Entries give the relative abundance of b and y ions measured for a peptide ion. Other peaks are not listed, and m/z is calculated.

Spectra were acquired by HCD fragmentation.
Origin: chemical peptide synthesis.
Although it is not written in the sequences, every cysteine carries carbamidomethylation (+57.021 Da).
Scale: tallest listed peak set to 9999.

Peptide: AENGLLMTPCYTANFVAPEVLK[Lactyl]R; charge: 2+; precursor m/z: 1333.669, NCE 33
175.119 (3706) "y1"
201.087 (1028) "b2"
372.151 (2707) "b4"
375.235 (1079) "y2"
485.235 (2020) "b5"
488.319 (1391) "y3"
587.388 (2033) "y4"
598.320 (738) "b6"
716.430 (620) "y5"
813.483 (9999) "y6"
884.520 (9179) "y7"
983.588 (3281) "y8"
1130.657 (2434) "y9"
1244.700 (1771) "y10"
1315.737 (1734) "y11"
1416.785 (2610) "y12"
1579.848 (1535) "y13"

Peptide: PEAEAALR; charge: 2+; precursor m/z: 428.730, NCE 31
175.119 (4367) "y1"
227.103 (4719) "b2"
280.164 (101) "y5^2+"
288.203 (862) "y2"
298.140 (1289) "b3"
315.682 (314) "y6^2+"
359.240 (636) "y3"
427.182 (419) "b4"
430.277 (2807) "y4"
498.219 (181) "b5"
559.320 (2602) "y5"
569.257 (327) "b6"
630.357 (9999) "y6"
759.400 (7094) "y7"

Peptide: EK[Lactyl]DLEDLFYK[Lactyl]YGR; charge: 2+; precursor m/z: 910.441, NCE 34
175.119 (2281) "y1"
232.140 (3037) "y2"
330.166 (2060) "b2"
395.204 (5434) "y3"
445.193 (2846) "b3"
558.277 (709) "b4"
595.320 (4902) "y4"
758.383 (6547) "y5"
802.346 (260) "b6"
905.452 (8485) "y6"
1018.536 (7323) "y7"
1133.563 (9999) "y8"
1262.605 (8129) "y9"
1375.689 (4094) "y10"
1490.716 (7402) "y11"

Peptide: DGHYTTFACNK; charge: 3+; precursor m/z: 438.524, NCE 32
147.113 (9999) "y1"
173.056 (288) "b2"
246.615 (303) "y4^2+"
261.156 (3859) "y2"
287.616 (74) "b5^2+"
310.115 (2739) "b3"
320.150 (1742) "y5^2+"
370.673 (83) "y6^2+"
421.186 (3752) "y3"
473.178 (1114) "b4"
492.223 (9076) "y4"
574.226 (860) "b5"
639.292 (2842) "y5"
675.273 (1286) "b6"
740.340 (91) "y6"
822.342 (394) "b7"

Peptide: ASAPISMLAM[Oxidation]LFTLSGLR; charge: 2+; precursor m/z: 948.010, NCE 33
175.119 (9999) "y1"
230.114 (6865) "b3"
288.203 (1233) "y2"
327.166 (8031) "b4"
345.224 (2893) "y3"
432.257 (6952) "y4"
545.341 (3806) "y5"
646.388 (4355) "y6"
842.444 (990) "b9"
1124.613 (1560) "y10"
1550.796 (1888) "b15"

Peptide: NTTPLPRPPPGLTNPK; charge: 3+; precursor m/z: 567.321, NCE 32
147.113 (7607) "y1"
216.098 (3540) "b2"
244.166 (2944) "y2"
317.146 (788) "b3"
358.208 (410) "y3"
439.248 (77) "b8^2+"
459.256 (582) "y4"
536.301 (310) "b10^2+"
538.814 (145) "y10^2+"
587.341 (4272) "y11^2+"
621.354 (139) "b12^2+"
624.335 (73) "b6"
643.883 (656) "y12^2+"
692.409 (9999) "y13^2+"
742.933 (1918) "y14^2+"
793.457 (353) "y15^2+"
823.467 (139) "y8"
877.489 (959) "b8"
1173.674 (378) "y11"
1241.700 (265) "b12"

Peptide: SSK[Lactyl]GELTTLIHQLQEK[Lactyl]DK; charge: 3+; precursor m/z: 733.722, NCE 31
147.113 (6118) "y1"
175.071 (1758) "b2"
262.140 (1105) "y2"
281.129 (587) "b5^2+"
375.187 (3010) "b3"
388.195 (742) "b7^2+"
432.209 (1304) "b4"
462.256 (2378) "y3"
495.261 (446) "b9^2+"
549.283 (2026) "y8^2+"
561.251 (1311) "b5"
591.298 (1339) "y4"
662.367 (1088) "y10^2+"
712.891 (2522) "y11^2+"
719.357 (909) "y5"
763.415 (3064) "y12^2+"
775.383 (577) "b7"
819.957 (4814) "y13^2+"
832.441 (3257) "y6"
869.455 (273) "b15^2+"
876.431 (112) "b8"
884.478 (2839) "y14^2+"
912.989 (9999) "y15^2+"
960.500 (2417) "y7"
969.513 (4853) "b16^2+"
1013.047 (1804) "y16^2+"
1056.563 (122) "y17^2+"
1097.559 (3225) "y8"
1210.643 (1368) "y9"
1239.658 (177) "b11"
1323.727 (1462) "y10"
1424.774 (91) "y11"
1525.822 (92) "y12"

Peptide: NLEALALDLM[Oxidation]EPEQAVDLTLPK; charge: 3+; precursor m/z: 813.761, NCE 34
147.113 (2276) "y1"
228.134 (7548) "b2"
244.166 (9340) "y2"
357.177 (9999) "b3"
357.250 (1561) "y3"
428.214 (4274) "b4"
458.297 (1566) "y4"
541.298 (2140) "b5"
571.381 (2068) "y5"
605.838 (3506) "y11^2+"
612.335 (2920) "b6"
686.408 (2472) "y6"
725.419 (841) "b7"
785.477 (2344) "y7"
840.446 (2055) "b8"
856.514 (3195) "y8"
984.572 (1666) "y9"
1113.615 (938) "y10"
1210.668 (8402) "y11"
1339.710 (2180) "y12"

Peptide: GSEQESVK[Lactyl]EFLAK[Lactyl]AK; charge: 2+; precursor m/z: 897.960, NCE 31
145.061 (3493) "b2"
147.113 (4480) "y1"
218.150 (4975) "y2"
274.103 (3086) "b3"
489.303 (7773) "y4"
539.811 (323) "y8^2+"
602.387 (5434) "y5"
618.237 (404) "b6"
697.382 (442) "y11^2+"
717.305 (1130) "b7"
749.456 (1775) "y6"
878.498 (5683) "y7"
1078.614 (9999) "y8"
1177.683 (2047) "y9"
1264.715 (5922) "y10"
1377.653 (165) "b12"
1393.757 (3305) "y11"
1521.816 (337) "y12"

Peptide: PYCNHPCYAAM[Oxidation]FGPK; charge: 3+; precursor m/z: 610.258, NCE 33
147.113 (4958) "y1"
244.166 (9999) "y2"
261.123 (5522) "b2"
301.187 (8119) "y3"
448.255 (6567) "y4"
595.291 (1938) "y5"
666.328 (3950) "y6"
737.365 (5219) "y7"
900.428 (7211) "y8"

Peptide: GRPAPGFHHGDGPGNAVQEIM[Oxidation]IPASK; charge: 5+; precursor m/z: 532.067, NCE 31
147.113 (7665) "y1"
201.621 (707) "y4^2+"
214.130 (848) "b2"
234.145 (1412) "y2"
258.163 (155) "y5^2+"
311.183 (176) "b3"
331.681 (518) "y6^2+"
342.185 (1299) "b7^2+"
377.181 (1789) "b11^3+"
382.220 (1117) "b4"
388.223 (1065) "y7^2+"
396.188 (107) "b12^3+"
402.235 (9652) "y4"
428.539 (411) "b13^3+"
447.546 (768) "b14^3+"
452.744 (565) "y8^2+"
479.244 (1826) "b9^2+"
485.561 (8471) "b15^3+"
509.240 (8993) "b16^3+"
515.319 (2854) "y5"
516.773 (222) "y9^2+"
542.262 (268) "b17^3+"
565.268 (618) "b11^2+"
584.949 (1188) "b18^3+"
593.779 (3852) "b12^2+"
627.963 (1935) "b19^3+"
662.354 (5898) "y6"
670.816 (3332) "b14^2+"
727.837 (7929) "b15^2+"
763.356 (9999) "b16^2+"
775.438 (2851) "y7"
812.890 (1741) "b17^2+"
876.919 (513) "b18^2+"
904.481 (1056) "y8"
957.480 (312) "b9"
1032.539 (939) "y9"
1129.529 (613) "b11"
1131.608 (105) "y10"

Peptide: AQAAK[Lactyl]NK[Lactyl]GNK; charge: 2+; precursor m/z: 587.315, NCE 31
147.113 (2483) "y1"
200.103 (9306) "b2"
261.156 (1072) "y2"
271.140 (3552) "b3"
318.177 (1905) "y3"
342.177 (685) "b4"
416.730 (306) "y6^2+"
452.248 (397) "y7^2+"
457.241 (456) "b8^2+"
487.767 (1127) "y8^2+"
518.293 (1343) "y4"
632.336 (3779) "y5"
656.336 (27) "b6"
832.452 (3308) "y6"
903.489 (3886) "y7"
974.527 (9999) "y8"

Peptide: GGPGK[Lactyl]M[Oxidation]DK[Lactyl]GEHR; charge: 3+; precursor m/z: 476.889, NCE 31
115.050 (5232) "b2"
156.593 (753) "y2^2+"
175.119 (9999) "y1"
221.114 (483) "y3^2+"
249.625 (1447) "y4^2+"
269.124 (716) "b4"
312.178 (4141) "y2"
349.683 (6255) "y5^2+"
366.155 (88) "b7^2+"
441.220 (4788) "y3"
469.241 (2039) "b5"
480.714 (1979) "y7^2+"
498.242 (7343) "y4"
580.772 (2861) "y8^2+"
609.283 (4069) "y9^2+"
627.775 (354) "b11^2+"
657.809 (3138) "y10^2+"
698.358 (953) "y5"
731.303 (234) "b7"
813.385 (685) "y6"
960.420 (755) "y7"